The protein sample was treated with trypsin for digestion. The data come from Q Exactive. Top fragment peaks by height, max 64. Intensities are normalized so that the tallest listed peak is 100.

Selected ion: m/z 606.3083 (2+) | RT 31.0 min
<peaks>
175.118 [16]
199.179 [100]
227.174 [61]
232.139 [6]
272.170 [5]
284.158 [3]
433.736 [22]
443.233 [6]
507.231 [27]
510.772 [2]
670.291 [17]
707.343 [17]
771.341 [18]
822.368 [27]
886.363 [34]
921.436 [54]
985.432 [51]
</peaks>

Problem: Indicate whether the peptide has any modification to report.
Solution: Negative.

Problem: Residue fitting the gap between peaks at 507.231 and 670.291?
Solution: It works out to 163.060, which fits tyrosine (Y) (residue mass 163.063).

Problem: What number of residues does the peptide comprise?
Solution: The peptide is 11 residues long.

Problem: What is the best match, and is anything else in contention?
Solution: IIVDTYGGMSR 99%

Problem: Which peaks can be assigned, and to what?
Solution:
y1: 175.118
y5: 507.231
y6: 670.291
y7: 771.341
y8: 886.363
y9: 985.432
b2: 227.174
a2: 199.179

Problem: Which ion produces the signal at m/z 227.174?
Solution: You are looking at b2 at m/z 227.174, which corresponds to the first 2 residues (II), charge 1+.

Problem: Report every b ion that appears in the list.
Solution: b2.

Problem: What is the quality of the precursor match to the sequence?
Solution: Calc. m/z 606.3081, error +0.4 ppm.